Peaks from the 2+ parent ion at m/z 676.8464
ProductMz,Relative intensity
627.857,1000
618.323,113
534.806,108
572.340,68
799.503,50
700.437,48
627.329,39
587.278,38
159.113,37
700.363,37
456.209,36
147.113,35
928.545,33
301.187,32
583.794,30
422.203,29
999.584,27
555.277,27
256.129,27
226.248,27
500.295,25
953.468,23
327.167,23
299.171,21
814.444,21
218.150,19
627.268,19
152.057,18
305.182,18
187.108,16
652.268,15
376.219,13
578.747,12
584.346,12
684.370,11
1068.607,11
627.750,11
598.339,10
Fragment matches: 147.11 is y1 | 218.15 is y2 | 305.18 is y3 | 376.22 is y4 | 572.34 is y6 | 700.44 is y7 | 799.50 is y8 | 928.55 is y9 | 999.58 is y10 | 500.30 is y10^2 | 583.79 is y11^2 | 187.11 is b2 | 1068.61 is y11-H3PO4 | 534.81 is y11-H3PO4^2 | 584.35 is y12-H3PO4^2 | 256.13 is b3-H3PO4 | 327.17 is b4-H3PO4 | 456.21 is b5-H3PO4 | 555.28 is b6-H3PO4 | 159.11 is a2 | 627.86 is prec-H3PO4^2
Proposed peptides: {"SVS(+79.97)AEVKPVASAK": "very high, 99%"}
PTMs: phosphorylation on S3
Calculated monoisotopic mass: 1351.6748 Da
Intensity explained: 78%
Bond coverage: 10 of 12
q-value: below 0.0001

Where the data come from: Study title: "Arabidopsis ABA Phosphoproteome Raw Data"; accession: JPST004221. The sample was obtained from Arabidopsis thaliana. Conditions of this sample: strain: Col-0; genotype: wild type; material: shoot; treatment: abscisic acid (ABA); dose: 50 µM; time: 90 min; extract: phosphopeptide enrichment (HAMMOC). The digestion used trypsin. The mass spectrometer used was Q Exactive, with HCD as the fragmentation method.